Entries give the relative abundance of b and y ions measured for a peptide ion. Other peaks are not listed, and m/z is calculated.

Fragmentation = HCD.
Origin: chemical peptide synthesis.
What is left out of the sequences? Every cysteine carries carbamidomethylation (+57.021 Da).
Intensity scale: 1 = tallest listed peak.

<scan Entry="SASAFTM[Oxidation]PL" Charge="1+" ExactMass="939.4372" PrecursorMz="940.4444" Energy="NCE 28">
<mz>159.08 229.15 246.11 317.15 376.19 464.21 477.24 565.26 624.31 695.34 712.30 782.38</mz>
<int>0.04 1.00 0.04 0.14 0.87 0.21 0.27 0.41 0.10 0.05 0.70 0.03</int>
<assignment>"b(2)" "y(2)" "b(3)" "b(4)" "y(3)" "b(5)" "y(4)" "b(6)" "y(5)" "y(6)" "b(7)" "y(7)"</assignment>
</scan>

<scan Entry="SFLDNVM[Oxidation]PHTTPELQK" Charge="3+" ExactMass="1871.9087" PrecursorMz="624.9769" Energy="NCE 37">
<mz>147.11 235.11 275.17 348.19 388.26 463.22 477.26 525.78 599.30 614.35 648.83 705.86 715.40 763.37 816.45 819.91 823.37 953.51 1050.56 1057.48 1197.59</mz>
<int>0.36 1.00 0.23 0.05 0.23 0.03 0.20 0.19 0.06 0.64 0.07 0.07 0.23 0.09 0.26 0.06 0.04 0.16 0.87 0.02 0.05</int>
<assignment>"y(1)" "b(2)" "y(2)" "b(3)" "y(3)" "b(4)" "y(8)^2" "y(9)^2" "y(10)^2" "y(5)" "y(11)^2" "y(12)^2" "y(6)" "y(13)^2" "y(7)" "y(14)^2" "b(7)" "y(8)" "y(9)" "b(9)" "y(10)"</assignment>
</scan>

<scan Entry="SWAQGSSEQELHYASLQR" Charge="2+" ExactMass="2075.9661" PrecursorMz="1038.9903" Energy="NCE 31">
<mz>175.12 274.12 303.18 345.16 416.26 473.21 503.29 530.24 574.33 617.27 730.86 737.39 774.38 802.89 866.92 874.45 902.43 987.54 995.47 1090.44 1116.58 1203.53 1244.64 1340.59 1373.68 1460.71 1503.65 1547.74 1574.69 1604.77 1732.82 1803.86</mz>
<int>0.30 1.00 0.17 0.29 0.18 0.06 0.42 0.06 0.81 0.07 0.12 1.00 0.11 0.28 0.21 0.97 0.55 0.48 0.06 0.07 0.42 0.07 0.39 0.14 0.28 0.39 0.06 0.24 0.08 0.73 0.13 0.09</int>
<assignment>"y(1)" "b(2)" "y(2)" "b(3)" "y(3)" "b(4)" "y(4)" "b(5)" "y(5)" "b(6)" "y(12)^2" "y(6)" "y(13)^2" "y(14)^2" "y(15)^2" "y(7)" "y(16)^2" "y(8)" "y(17)^2" "b(10)" "y(9)" "b(11)" "y(10)" "b(12)" "y(11)" "y(12)" "b(13)" "y(13)" "b(14)" "y(14)" "y(15)" "y(16)"</assignment>
</scan>

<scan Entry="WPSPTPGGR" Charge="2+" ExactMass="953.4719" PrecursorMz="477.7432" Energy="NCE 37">
<mz>175.12 193.61 232.14 244.13 284.14 289.16 292.66 336.18 371.17 384.70 386.21 487.26 584.32 671.35 768.40</mz>
<int>0.07 0.10 0.01 0.02 0.06 0.05 0.18 0.02 0.13 0.05 0.61 0.14 1.00 0.59 0.81</int>
<assignment>"y(1)" "y(4)^2" "y(2)" "y(5)^2" "b(2)" "y(3)" "y(6)^2" "y(7)^2" "b(3)" "y(8)^2" "y(4)" "y(5)" "y(6)" "y(7)" "y(8)"</assignment>
</scan>

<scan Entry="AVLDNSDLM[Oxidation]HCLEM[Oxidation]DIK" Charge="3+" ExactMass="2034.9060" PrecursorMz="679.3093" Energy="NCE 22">
<mz>147.11 171.11 260.20 284.20 399.22 513.27 522.26 531.24 604.76 661.30 718.81 762.33 764.39 819.35 876.87 888.87 924.42 933.41 982.94 1061.48 1208.51</mz>
<int>0.02 0.31 0.04 0.06 0.02 0.01 0.01 0.01 0.01 0.04 0.03 0.07 0.01 0.17 0.45 0.01 0.03 1.00 0.01 0.01 0.01</int>
<assignment>"y(1)" "b(2)" "y(2)" "b(3)" "b(4)" "b(5)" "y(4)" "y(8)^2" "y(9)^2" "y(10)^2" "y(11)^2" "y(12)^2" "y(6)" "y(13)^2" "y(14)^2" "b(15)^2" "y(7)" "y(15)^2" "y(16)^2" "y(8)" "y(9)"</assignment>
</scan>

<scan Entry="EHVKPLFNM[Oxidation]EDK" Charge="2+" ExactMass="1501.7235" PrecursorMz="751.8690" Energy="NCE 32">
<mz>147.11 262.14 267.11 366.18 391.18 494.27 538.22 652.26 687.35 799.33 912.41 1009.47 1137.56 1236.63</mz>
<int>0.08 0.10 1.00 0.74 0.03 0.07 0.05 0.06 0.11 0.11 0.03 0.65 0.26 0.11</int>
<assignment>"y(1)" "y(2)" "b(2)" "b(3)" "y(3)" "b(4)" "y(4)" "y(5)" "y(11)^2" "y(6)" "y(7)" "y(8)" "y(9)" "y(10)"</assignment>
</scan>